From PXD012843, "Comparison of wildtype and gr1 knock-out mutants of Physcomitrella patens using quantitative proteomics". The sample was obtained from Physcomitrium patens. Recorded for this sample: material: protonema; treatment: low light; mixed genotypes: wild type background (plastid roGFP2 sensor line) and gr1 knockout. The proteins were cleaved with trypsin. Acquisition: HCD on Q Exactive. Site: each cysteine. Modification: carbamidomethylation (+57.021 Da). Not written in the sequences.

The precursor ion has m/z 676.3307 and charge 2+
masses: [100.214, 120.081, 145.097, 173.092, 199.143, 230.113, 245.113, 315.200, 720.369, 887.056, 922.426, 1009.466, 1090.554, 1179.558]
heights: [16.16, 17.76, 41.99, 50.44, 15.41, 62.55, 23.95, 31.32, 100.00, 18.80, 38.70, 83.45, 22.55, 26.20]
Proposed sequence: TAGLSSDPETFAR
P(correct): 90%
Formula: C57H90N16O22
Theoretical neutral mass: 1350.6416 Da
Error: +3.9 ppm
Bonds covered: 5 of 12
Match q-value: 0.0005
Neutral mass: 1350.647 Da
Order not fixed by the main ion series: T1-A2, S6-D7, P8-R13
Fragment ions:
m/z 720.369: y6
m/z 1009.466: y9
m/z 230.113: b3
m/z 173.092: b2
m/z 145.097: a2
m/z 922.426: y8
m/z 1179.558: y11
m/z 120.081: immonium F